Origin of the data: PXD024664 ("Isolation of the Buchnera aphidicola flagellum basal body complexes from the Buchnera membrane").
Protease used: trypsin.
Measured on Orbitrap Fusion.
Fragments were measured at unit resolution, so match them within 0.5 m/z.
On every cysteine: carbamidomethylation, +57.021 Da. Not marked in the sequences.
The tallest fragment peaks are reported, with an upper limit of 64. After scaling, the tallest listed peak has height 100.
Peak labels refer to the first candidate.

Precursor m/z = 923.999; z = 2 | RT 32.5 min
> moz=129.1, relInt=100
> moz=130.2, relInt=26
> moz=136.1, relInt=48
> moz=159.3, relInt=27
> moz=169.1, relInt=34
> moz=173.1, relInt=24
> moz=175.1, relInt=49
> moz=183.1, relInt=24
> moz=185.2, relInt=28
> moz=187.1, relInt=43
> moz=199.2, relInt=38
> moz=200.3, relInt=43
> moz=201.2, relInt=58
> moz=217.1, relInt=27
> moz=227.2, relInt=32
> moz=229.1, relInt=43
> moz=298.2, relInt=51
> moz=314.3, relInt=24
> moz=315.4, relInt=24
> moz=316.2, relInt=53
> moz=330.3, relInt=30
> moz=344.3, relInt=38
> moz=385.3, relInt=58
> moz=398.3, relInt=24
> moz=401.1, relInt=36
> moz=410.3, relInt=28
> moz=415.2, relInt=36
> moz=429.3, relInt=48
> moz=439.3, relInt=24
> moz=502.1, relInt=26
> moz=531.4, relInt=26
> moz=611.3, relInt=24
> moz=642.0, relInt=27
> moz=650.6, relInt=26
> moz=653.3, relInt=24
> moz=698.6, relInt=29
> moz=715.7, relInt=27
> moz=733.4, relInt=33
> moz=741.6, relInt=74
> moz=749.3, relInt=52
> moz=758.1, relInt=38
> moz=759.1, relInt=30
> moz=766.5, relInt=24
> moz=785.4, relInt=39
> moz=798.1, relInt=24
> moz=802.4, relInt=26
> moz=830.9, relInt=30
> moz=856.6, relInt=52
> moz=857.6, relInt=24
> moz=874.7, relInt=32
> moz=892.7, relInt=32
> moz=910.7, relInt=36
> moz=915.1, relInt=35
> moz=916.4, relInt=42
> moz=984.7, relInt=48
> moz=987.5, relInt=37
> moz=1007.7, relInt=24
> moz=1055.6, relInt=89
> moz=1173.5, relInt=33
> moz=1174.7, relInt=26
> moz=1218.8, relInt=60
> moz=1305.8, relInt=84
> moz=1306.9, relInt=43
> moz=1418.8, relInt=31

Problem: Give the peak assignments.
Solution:
y1 +R	175.1
y3 +PI	385.3
y6 +ENI	741.6
y7 +D	856.6
y8 +K	984.7
y9 +A	1055.6
y10 +Y	1218.8
y11 +S	1305.8
y11²⁺	653.3
y12 +I	1418.8
y13²⁺ +I	766.5
y14²⁺ +E	830.9
y15²⁺ +S	874.7
b2 +VS	187.1
b3 +E	316.2
b4 +I	429.3
b2-H2O	169.1
b3-H2O	298.2
b6-H2O	611.3
a2	159.3
prec-H2O²⁺	915.1
Y immonium	136.1
y7 13C	857.6
y11 13C	1306.9

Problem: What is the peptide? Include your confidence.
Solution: VSEIISYAKDENIPIR
Certainty: confident
Next best: n/a

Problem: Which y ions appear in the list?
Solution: y1, y3, y6, y7, y8, y9, y10, y11, y12, y13, y14 and y15.

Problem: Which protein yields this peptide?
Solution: 4-hydroxy-3-methylbut-2-en-1-yl diphosphate synthase (flavodoxin) (ispG, P57374), residues 119 to 134.

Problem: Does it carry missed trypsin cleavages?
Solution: 1, namely after K9.